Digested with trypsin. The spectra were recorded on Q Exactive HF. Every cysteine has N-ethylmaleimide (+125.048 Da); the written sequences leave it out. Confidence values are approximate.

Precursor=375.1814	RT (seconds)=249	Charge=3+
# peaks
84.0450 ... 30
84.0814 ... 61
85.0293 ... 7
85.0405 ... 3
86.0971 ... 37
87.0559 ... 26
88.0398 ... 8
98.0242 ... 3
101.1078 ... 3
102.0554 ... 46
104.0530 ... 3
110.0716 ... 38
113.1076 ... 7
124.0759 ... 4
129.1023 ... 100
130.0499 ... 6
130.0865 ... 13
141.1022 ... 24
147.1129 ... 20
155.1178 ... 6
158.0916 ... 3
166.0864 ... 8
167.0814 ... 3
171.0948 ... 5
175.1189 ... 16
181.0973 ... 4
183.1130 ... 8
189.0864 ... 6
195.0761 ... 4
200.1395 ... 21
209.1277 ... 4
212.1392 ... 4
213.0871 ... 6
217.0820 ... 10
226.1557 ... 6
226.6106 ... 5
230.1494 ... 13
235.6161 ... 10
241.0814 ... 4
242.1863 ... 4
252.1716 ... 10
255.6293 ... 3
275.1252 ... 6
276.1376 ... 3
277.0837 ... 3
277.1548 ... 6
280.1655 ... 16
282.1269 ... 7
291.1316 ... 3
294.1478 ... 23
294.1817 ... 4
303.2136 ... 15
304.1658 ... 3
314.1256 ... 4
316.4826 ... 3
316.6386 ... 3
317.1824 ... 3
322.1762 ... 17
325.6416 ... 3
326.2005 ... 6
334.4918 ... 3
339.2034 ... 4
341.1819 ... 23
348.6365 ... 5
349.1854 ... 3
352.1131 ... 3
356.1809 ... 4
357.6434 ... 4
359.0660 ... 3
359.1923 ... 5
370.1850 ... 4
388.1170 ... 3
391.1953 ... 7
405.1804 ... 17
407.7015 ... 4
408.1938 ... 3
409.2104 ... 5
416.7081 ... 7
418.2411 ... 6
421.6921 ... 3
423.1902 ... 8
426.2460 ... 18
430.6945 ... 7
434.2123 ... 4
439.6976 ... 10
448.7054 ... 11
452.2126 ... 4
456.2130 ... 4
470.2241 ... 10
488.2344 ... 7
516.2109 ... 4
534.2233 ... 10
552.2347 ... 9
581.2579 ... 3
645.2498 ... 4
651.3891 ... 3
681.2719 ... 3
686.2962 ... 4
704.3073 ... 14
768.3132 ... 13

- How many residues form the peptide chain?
  9 residues.

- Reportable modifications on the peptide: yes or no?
  Yes. Present: oxidation on M8.

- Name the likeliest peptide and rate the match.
  NLKSEEEM[+15.9949]K
Confidence: firm

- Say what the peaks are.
  y1 at 147.1129 | y2 at 294.1478 | y3 at 423.1902 | y4 at 552.2347 | y5 at 681.2719 | y6 at 768.3132 | y7++ at 448.7054 | y1-H2O at 129.1023 | y1-NH3 at 130.0865 | y2-CH4SO at 230.1494 | y2-H2O at 276.1376 | y3-CH4SO at 359.1923 | y3-H2O at 405.1804 | y4-CH4SO at 488.2344 | y4-H2O at 534.2233 | y6-CH4SO at 704.3073 | y7-CH4SO++ at 416.7081 | y7-H2O++ at 439.6976 | b3-NH3 at 339.2034 | a1 at 87.0559 | a2 at 200.1395 | immonium E-H2O at 84.0450 | immonium K-NH3 at 84.0814 | immonium L/I at 86.0971 | immonium K at 101.1078 | immonium E at 102.0554 | immonium M at 104.0530

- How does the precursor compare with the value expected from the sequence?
  The calculated value is m/z 375.1815, and the resulting error is -0.3 ppm.

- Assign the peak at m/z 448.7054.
  The signal at m/z 448.7054 is annotated y7++: the last 7 residues (KSEEEMK), charge 2+.